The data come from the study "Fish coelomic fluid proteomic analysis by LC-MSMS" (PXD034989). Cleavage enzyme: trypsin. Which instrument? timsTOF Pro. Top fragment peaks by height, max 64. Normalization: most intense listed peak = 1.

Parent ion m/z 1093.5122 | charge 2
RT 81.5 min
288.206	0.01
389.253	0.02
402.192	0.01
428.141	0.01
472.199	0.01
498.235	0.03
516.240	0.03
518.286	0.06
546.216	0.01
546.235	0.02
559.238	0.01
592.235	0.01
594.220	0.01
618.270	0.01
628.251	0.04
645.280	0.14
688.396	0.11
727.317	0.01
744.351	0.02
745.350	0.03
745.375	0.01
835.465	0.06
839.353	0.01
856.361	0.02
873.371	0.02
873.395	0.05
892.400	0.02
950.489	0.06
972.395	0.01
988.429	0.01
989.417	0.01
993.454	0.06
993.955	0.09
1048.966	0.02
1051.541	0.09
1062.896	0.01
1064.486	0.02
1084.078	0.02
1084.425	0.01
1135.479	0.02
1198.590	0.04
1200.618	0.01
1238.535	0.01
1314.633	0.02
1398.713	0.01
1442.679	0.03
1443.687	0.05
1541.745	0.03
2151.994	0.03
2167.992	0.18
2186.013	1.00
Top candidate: TVNSNEVEDFTDFGIETIR, near certain, 99%
Calculated monoisotopic mass: 2185.0175 Da
Bond coverage: 14 of 18
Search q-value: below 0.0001
Neutral mass: 2185.010 Da
Fragment ions: 288.206 y2 | 389.253 y3 | 518.286 y4 | 688.396 y6 | 835.465 y7 | 950.489 y8 | 1051.541 y9 | 1198.590 y10 | 1442.679 y12 | 1541.745 y13 | 993.454 y17++ | 402.192 b4 | 516.240 b5 | 645.280 b6 | 744.351 b7 | 873.395 b8 | 988.429 b9 | 1135.479 b10 | 498.235 b5-H2O | 628.251 b6-NH3 | 727.317 b7-NH3 | 856.361 b8-NH3 | 2186.013 precursor | 472.199 internal-NEVE | 993.955 y17++ M+1